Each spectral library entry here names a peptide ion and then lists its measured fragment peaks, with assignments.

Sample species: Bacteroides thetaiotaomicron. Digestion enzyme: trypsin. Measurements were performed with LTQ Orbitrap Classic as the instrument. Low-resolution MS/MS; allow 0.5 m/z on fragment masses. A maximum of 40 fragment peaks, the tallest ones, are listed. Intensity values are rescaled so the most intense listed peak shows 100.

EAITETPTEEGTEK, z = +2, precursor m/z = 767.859
314.26	3 = b3
379.29	4
397.30	5
434.38	6 = y4
474.22	4
492.20	8
508.13	11
526.27	11 = b5-18
544.27	11 = b5
547.29	7
561.26	4
563.34	9 = y5
589.21	18
602.39	7 = y11-18^2
607.27	16
609.34	6
611.32	7 = y11^2
627.28	26 = b6-18
644.50	3
645.26	24 = b6
650.23	4
658.97	4 = y12-18^2
660.29	16
661.38	5
662.36	9
667.89	11 = y12^2
678.25	17
713.42	4
731.42	4
740.99	3
749.78	91
750.50	10
758.89	20 = precursor-18^2
890.45	89 = y8
972.50	3 = b9
991.48	100 = y9
1102.63	4 = y10-18
1120.53	20 = y10
1203.59	4 = y11-18
1221.57	40 = y11
Confidence in the match: high, 99%

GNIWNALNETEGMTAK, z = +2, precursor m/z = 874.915
319.25	3 = y3
429.14	3
475.10	3
507.30	4 = y5
544.17	3
568.25	3 = b5-17
619.42	3 = y6-17
636.31	4 = y6
639.41	3 = b6-17
643.29	13
656.35	4 = b6
661.28	19
662.40	4
725.37	3
732.76	7
735.48	3
737.36	4 = y7
744.64	3
752.39	6 = b7-17
829.87	3
830.48	19
848.60	4
856.58	11
857.59	10
865.38	4 = b8-18
866.46	7
980.49	13 = y9
1087.59	100
1088.61	37
1093.49	11 = y10
1164.59	7 = y11
1186.60	4
1242.49	2 = b11
1273.71	3
1278.62	8 = y12
1389.69	3
1412.89	3
1413.65	3
1430.57	8 = b13
1464.66	3 = y13
Confidence in the match: high, 99%